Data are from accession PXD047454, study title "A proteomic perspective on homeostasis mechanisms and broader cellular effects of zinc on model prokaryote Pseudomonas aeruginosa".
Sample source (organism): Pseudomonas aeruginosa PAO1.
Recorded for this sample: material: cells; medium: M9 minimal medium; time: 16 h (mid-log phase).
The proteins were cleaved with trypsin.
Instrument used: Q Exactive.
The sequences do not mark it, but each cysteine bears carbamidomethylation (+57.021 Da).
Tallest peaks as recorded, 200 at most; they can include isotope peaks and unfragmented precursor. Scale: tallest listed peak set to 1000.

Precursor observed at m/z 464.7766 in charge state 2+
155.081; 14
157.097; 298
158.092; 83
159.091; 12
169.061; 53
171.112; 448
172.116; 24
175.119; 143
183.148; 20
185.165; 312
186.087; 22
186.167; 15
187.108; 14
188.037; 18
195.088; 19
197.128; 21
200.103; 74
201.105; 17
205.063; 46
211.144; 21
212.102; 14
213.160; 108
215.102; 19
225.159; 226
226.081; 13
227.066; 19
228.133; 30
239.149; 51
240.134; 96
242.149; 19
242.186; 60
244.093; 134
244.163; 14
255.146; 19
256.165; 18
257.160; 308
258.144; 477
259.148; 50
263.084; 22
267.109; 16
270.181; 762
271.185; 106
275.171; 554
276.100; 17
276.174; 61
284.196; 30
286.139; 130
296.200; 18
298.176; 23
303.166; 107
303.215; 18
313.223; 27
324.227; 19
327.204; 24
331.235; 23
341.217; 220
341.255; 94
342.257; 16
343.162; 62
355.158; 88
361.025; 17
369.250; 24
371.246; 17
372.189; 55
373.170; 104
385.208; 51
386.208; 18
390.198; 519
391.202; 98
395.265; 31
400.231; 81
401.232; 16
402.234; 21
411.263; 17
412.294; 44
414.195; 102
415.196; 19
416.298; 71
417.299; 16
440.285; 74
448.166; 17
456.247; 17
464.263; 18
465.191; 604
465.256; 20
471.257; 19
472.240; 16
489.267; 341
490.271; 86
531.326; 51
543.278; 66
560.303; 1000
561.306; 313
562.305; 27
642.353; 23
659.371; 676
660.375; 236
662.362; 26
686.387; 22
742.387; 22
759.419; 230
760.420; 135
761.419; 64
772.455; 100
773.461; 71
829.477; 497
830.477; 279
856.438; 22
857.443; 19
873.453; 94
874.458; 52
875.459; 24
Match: VGLVAVDQK
P(correct): 99%
Monoisotopic mass: 927.5389 Da | Intensity explained: 70% | Cleavages seen: 7 of 8 | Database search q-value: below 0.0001 | Taxon: Pseudomonas aeruginosa
Annotated peaks:
b2	157.097
LV-CO internal	185.165
LV-CO internal isotope	186.167
VD-CO internal	187.108
LV internal	213.160
VD internal	215.102
a3	242.186
DQ internal	244.093
y2-H2O	257.160
y2-NH3	258.144
y2-NH3 isotope	259.148
b3	270.181
b3 isotope	271.185
y2	275.171
y2 isotope	276.174
LVA internal	284.196
AVD internal	286.139
GLVA internal	341.217
a4	341.255
a4 isotope	342.257
VDQ internal	343.162
b4	369.250
y3-H2O	372.189
y3-NH3	373.170
VAVD internal	385.208
VAVD internal isotope	386.208
y3	390.198
y3 isotope	391.202
a5	412.294
AVDQ internal	414.195
AVDQ internal isotope	415.196
b5	440.285
y4-H2O	471.257
y4-NH3	472.240
y4	489.267
y4 isotope	490.271
y5-NH3	543.278
y5	560.303
y5 isotope	561.306
y5 2nd isotope	562.305
y6	659.371
y6 isotope	660.375
y7	772.455
y7 isotope	773.461
y8	829.477
y8 isotope	830.477
Probable co-eluting peptide: AVAAGM[Oxidation]NPMDLKR [z=3] - b2 171.112, y1 175.119, b3 242.149, y2 303.215, y3 416.298, y4 531.326, y5 662.362, y6 759.419